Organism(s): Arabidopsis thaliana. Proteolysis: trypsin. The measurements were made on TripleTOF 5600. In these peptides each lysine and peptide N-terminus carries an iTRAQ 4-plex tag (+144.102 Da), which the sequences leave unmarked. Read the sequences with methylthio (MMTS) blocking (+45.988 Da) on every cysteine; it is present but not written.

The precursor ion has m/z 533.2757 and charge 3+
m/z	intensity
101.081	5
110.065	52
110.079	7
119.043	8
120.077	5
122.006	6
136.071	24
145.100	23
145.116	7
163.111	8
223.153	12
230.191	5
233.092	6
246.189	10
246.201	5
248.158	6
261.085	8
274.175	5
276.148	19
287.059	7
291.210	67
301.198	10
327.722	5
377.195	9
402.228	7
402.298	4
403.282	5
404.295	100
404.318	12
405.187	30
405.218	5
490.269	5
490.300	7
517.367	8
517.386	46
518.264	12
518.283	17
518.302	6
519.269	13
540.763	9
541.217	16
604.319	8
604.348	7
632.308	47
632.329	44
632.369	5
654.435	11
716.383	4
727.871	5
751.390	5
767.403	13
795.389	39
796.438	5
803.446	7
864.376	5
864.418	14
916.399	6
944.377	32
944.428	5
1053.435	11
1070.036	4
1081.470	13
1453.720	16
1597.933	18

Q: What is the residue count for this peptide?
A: 10 residues.

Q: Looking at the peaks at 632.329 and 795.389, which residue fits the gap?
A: Delta = 163.060; match: tyrosine (Y) (residue mass 163.063).

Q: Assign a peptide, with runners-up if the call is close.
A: MELNYCHILK (almost certain, 99%)

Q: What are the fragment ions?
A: 248.158 (a1), 276.148 (b1), 291.210 (y1), 327.722 (y4++), 377.195 (a2), 402.228 (y5++), 404.295 (y2), 405.187 (b2), 517.386 (y3), 518.283 (b3), 541.217 (b7++), 604.319 (a4), 632.329 (b4), 654.435 (y4), 795.389 (b5), 803.446 (y5), 944.377 (b6)